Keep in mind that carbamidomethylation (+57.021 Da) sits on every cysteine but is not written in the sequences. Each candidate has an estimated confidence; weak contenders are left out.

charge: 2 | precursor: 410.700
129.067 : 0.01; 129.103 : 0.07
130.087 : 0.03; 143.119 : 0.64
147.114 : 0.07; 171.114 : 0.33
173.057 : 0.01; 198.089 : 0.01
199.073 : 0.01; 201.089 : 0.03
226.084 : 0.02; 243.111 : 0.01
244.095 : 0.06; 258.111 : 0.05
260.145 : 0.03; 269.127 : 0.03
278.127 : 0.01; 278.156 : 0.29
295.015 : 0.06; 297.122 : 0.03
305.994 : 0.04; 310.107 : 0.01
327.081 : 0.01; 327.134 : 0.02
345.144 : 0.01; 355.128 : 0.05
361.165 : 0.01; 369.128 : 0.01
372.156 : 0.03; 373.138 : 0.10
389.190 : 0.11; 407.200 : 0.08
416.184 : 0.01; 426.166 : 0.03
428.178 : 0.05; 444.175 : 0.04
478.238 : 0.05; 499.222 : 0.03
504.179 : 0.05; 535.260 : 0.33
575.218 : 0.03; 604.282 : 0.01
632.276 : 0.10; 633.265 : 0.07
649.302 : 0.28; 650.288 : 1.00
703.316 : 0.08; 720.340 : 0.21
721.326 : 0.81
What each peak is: 147.114 y(1); 278.156 y(2); 407.200 y(3); 478.238 y(4); 535.260 y(5); 650.288 y(6); 721.326 y(7); 361.165 y(7)^2; 171.114 b(2); 129.103 y(1)-H2O; 130.087 y(1)-NH3; 260.145 y(2)-H2O; 389.190 y(3)-H2O; 632.276 y(6)-H2O; 633.265 y(6)-NH3; 703.316 y(7)-H2O; 143.119 a(2); 129.067 internal GA; 173.057 internal N[+0.9840]G; 201.089 internal AE; 244.095 internal AN[+0.9840]G; 258.111 internal GAE; 373.138 internal N[+0.9840]GAE
Best match: VAN[+0.9840]GAEMK (confidence 99%)
Modified residues: deamidation on N3
Calculated monoisotopic mass: 819.3797 Da
Explained intensity: 80%
Backbone bonds with an ion: 7 of 7
Stretches of unproven order: none

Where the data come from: Sample: Homo sapiens. Peptides were produced with trypsin as the protease. Which fragmentation method? HCD.